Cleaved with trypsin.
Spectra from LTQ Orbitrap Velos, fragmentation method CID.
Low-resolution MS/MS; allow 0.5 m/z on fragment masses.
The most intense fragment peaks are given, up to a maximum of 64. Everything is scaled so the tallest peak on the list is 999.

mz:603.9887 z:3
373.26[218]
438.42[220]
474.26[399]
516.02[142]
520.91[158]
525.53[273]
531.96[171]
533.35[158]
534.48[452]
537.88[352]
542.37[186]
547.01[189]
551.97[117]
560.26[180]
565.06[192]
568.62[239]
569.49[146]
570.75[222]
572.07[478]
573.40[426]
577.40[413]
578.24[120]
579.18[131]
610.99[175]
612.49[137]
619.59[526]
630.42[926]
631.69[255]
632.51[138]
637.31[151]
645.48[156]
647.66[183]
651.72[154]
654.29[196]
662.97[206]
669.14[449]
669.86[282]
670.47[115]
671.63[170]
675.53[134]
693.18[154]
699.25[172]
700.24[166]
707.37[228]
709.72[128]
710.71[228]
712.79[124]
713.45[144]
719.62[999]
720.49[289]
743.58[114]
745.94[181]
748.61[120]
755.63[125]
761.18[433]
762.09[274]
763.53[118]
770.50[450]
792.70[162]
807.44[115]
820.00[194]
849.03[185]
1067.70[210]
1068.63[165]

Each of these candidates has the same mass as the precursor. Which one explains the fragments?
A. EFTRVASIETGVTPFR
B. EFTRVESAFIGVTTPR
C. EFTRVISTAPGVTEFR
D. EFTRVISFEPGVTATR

Final answer: B, EFTRVESAFIGVTTPR.

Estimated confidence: very strong, 99%
Annotated peaks:
373.26: y3
474.26: y4
534.48: b9++ or b4
573.40: y5
619.59: b11++
630.42: y6
669.14: b12++
719.62: b13++
743.58: y7
761.18: b14-H2O++
1067.70: b9
1068.63: b9 13C